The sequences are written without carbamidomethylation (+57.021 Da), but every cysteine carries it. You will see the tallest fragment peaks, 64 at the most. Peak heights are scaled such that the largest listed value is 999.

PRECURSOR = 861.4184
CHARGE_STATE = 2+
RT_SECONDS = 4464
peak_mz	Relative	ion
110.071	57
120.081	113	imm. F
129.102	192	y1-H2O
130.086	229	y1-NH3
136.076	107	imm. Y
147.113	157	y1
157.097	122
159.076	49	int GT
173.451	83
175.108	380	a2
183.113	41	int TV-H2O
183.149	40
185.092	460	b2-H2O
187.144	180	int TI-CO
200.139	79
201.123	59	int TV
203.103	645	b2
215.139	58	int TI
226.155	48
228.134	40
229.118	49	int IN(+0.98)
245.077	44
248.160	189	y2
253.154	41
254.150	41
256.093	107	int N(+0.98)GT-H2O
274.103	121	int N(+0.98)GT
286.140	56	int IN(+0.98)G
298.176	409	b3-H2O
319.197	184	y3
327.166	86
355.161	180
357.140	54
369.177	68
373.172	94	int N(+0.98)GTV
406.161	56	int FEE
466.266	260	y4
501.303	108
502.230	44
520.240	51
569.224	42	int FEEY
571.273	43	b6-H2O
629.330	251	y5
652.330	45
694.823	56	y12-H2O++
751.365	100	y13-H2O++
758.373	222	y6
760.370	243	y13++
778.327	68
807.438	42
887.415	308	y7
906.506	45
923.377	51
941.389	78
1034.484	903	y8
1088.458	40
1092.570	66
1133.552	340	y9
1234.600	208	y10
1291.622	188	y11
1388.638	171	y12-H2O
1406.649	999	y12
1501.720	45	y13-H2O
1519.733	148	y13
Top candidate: TTIN(+0.98)GTVFEEYFATK
Chance of being right: 0.99
Runners-up: none close
Mass error: +1.5 ppm; Cleavages seen: 13 of 14; From protein: Elongation factor Ts (tsf, A0AA86DXB7); Position in protein: 116-130; Taxon: Sulfurospirillum multivorans

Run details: Species listed for the study: Sulfurospirillum multivorans and Sulfurospirillum cavolei NBRC 109482. Enzyme used for proteolysis: trypsin. Spectra from Orbitrap Fusion, fragmentation method HCD.